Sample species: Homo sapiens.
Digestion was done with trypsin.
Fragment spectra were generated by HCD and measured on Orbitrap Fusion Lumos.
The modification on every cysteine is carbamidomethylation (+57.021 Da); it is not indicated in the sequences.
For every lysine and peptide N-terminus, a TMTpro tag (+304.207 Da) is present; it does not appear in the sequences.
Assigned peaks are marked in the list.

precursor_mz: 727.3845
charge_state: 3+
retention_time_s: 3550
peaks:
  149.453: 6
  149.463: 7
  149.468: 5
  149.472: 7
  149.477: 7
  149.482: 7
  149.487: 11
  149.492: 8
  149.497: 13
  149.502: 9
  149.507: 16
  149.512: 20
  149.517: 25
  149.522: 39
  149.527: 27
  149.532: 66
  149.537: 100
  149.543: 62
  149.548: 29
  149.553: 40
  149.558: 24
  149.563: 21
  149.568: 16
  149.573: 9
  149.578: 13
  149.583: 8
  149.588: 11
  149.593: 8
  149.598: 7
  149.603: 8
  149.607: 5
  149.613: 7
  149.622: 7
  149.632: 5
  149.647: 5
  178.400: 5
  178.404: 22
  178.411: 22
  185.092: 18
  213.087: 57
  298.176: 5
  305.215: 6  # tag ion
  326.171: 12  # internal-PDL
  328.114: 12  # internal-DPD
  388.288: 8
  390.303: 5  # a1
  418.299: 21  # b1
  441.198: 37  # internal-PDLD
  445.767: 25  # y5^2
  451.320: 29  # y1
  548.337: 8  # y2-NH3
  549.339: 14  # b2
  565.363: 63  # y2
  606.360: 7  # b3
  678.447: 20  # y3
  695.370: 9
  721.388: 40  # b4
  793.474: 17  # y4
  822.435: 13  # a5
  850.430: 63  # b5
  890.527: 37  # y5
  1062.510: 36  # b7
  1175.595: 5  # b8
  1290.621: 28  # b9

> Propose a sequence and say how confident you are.
LMGDEPDLDPDINK, very high, 99%